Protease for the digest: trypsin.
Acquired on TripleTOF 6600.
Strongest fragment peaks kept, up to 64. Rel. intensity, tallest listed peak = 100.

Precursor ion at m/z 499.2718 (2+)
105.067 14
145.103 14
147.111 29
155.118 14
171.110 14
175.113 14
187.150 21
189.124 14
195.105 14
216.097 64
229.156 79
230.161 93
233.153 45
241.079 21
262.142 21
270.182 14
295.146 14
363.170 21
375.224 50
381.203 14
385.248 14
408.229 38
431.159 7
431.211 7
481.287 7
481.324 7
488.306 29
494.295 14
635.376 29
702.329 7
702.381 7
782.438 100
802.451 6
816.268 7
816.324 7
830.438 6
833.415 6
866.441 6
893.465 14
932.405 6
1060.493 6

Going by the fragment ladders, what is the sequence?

The precursor, m/z 499.2718 with charge state 2+, has neutral mass 996.529 Da.

y ladder, starting at 19.018 for water plus a proton, read from the C-terminus:
y1 147.111: +128.093 = K
y2 262.142: +115.031 = D
y3 375.224: +113.082 = L/I
y4 488.306: +113.082 = L/I
y5 635.376: +147.070 = F
y6 782.438: +147.062 = F
Delta (MH+ - last y): 215.10 = a mass that would fit N + T, or Q + S

For the b series, read from the N-terminus and start from a proton (1.007):
b2 216.097: +215.090 = a mass that would fit N + T, or Q + S
b3 363.170: +147.073 = F

From these steps alone: {215.090}FFLLDK. L stands for leucine or isoleucine, which have the same mass.

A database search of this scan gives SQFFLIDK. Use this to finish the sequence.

SQ accounts for the 215.090 gap (calc. 215.091).
Its calculated mass is 996.528 Da, and the precursor gives 996.529.

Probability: 0.99
Identified fragments: {"147.111": "y1", "216.097": "b2", "262.142": "y2", "363.170": "b3", "375.224": "y3", "408.229": "int(FFL)", "488.306": "y4", "635.376": "y5", "782.438": "y6", "833.415": "b7-H2O", "893.465": "y7-NH3"}